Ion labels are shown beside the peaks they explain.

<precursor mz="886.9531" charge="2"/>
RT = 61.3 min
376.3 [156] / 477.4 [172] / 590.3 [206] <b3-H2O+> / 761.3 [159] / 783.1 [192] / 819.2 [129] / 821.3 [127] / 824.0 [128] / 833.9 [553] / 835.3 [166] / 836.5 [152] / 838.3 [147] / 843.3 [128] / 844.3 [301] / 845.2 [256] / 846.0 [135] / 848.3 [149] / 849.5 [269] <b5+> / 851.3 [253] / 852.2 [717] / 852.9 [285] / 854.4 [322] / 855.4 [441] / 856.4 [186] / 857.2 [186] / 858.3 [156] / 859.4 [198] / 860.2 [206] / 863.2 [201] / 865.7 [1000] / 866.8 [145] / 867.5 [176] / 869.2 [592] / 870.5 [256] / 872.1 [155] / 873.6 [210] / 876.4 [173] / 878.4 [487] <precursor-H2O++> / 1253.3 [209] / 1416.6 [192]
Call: [TMT6plex]-QYSLQQTC[Carbamidomethyl]VFNR
How sure: 0.60
Measured neutral mass: 1771.892 Da

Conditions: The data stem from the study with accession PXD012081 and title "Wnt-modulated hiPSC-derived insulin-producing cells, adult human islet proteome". Taxon: Homo sapiens. The sample: run type: fraction series; material: hiPSC-derived pancreatic endocrine cells and adult pancreatic islets (mixed in TMT pool); extract: basic pH reversed-phase peptide fraction. Proteins were digested with trypsin. Instrument and fragmentation method: Orbitrap Fusion, CID. Fragment m/z values are accurate only to about 0.5.